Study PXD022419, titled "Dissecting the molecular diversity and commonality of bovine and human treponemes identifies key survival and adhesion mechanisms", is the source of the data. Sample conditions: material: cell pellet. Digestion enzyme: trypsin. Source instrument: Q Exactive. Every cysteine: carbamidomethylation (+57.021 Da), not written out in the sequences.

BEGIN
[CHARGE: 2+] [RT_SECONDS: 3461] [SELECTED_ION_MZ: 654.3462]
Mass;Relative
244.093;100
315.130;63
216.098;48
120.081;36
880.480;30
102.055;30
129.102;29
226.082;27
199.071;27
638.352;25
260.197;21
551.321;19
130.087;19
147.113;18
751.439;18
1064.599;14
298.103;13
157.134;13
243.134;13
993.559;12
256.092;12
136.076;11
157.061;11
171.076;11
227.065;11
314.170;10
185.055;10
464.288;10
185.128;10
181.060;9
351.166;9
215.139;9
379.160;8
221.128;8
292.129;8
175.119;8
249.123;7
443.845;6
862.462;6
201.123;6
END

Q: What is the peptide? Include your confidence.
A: {"NEALELSSGFLK": "99%"}

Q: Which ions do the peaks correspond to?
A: immonium E at 102.055, immonium F at 120.081, y1-H2O+ at 129.102, y1-NH3+ at 130.087, y1+ at 147.113, int AL-CO at 157.134, int AL at 185.128, int LS at 201.123, int LE-CO at 215.139, a2+ at 216.098, b2-H2O+ at 226.082, b2-NH3+ at 227.065, int LE at 243.134, b2+ at 244.093, y2+ at 260.197, int SGF at 292.129, b3-NH3+ at 298.103, int EAL at 314.170, b3+ at 315.130, int SSGF at 379.160, y4+ at 464.288, y5+ at 551.321, y6+ at 638.352, y7+ at 751.439, y8-H2O+ at 862.462, y8+ at 880.480, y9+ at 993.559, y10+ at 1064.599